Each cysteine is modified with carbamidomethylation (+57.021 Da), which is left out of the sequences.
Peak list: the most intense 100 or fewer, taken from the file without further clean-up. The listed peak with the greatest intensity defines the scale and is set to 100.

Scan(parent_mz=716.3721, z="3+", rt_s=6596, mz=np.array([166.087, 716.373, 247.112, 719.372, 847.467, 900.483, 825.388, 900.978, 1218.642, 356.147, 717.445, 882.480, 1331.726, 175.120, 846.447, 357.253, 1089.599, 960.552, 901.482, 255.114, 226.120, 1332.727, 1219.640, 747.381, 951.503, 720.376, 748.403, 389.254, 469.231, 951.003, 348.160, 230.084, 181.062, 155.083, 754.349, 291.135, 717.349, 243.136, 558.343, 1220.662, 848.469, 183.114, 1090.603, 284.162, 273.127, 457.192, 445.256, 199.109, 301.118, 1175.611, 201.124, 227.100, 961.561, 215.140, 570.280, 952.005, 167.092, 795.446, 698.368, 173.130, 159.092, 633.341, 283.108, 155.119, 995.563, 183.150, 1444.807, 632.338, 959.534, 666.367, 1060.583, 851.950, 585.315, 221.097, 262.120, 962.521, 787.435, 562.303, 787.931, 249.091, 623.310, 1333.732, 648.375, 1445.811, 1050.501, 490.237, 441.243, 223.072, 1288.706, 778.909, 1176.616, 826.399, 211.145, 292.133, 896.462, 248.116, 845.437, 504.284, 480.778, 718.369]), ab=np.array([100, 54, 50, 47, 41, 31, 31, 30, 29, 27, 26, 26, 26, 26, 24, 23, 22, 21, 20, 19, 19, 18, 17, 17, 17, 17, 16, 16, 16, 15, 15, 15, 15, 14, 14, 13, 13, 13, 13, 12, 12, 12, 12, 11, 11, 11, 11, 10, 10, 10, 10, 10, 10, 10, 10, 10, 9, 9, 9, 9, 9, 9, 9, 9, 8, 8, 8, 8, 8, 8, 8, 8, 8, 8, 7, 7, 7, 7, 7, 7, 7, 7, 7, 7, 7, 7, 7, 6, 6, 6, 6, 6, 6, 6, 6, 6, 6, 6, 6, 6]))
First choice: VM(+15.99)TPEEILEELKSQDLTR
Assignment confidence: near certain
Modified residues: oxidation on M2; Precursor error: +5.5 ppm; Intensity explained: 48%; Cleavages seen: 15 of 17; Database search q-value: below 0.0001; Protein match: Importin subunit alpha (101747136, A0A8R1WMV6); Residues: 60-77; Order taken from the database: V1-M2, L16-T17
Ions assigned: 175.120 -> y(1); 183.114 -> b(2)-CH4SO; 247.112 -> b(2); 248.116 -> b(2) 13C; 284.162 -> b(3)-CH4SO; 348.160 -> b(3); 356.147 -> int(PEE); 389.254 -> y(3); 469.231 -> int(PEEI); 480.778 -> y(8)++; 504.284 -> y(4); 632.338 -> y(5); 666.367 -> y(11)++; 716.373 -> p+++; 719.372 -> y(6); 720.376 -> y(6) 13C; 778.909 -> y(13)-NH3++; 787.435 -> y(13)++; 787.931 -> y(13)++ 13C; 847.467 -> y(7); 848.469 -> y(7) 13C; 851.950 -> y(14)++; 900.483 -> y(15)++; 900.978 -> y(15)++ 13C; 901.482 -> y(15)++ 13C2; 951.003 -> y(16)++; 951.503 -> y(16)++ 13C; 952.005 -> y(16)++ 13C2; 960.552 -> y(8); 961.561 -> y(8) 13C; 1089.599 -> y(9); 1090.603 -> y(9) 13C; 1218.642 -> y(10); 1219.640 -> y(10) 13C; 1331.726 -> y(11); 1332.727 -> y(11) 13C; 1333.732 -> y(11) 13C2; 1444.807 -> y(12); 1445.811 -> y(12) 13C

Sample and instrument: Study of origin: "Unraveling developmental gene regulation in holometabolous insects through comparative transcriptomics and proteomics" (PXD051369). The biological source of the sample is Bombyx mori. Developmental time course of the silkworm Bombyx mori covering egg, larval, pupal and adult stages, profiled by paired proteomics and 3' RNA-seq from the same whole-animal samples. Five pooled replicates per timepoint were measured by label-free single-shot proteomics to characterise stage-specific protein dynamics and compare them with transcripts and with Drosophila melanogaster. Sample details: material: whole animal; time: egg, freshly laid (white); stage: egg. The digestion used trypsin. Fragmentation: HCD; instrument: Orbitrap Exploris 480.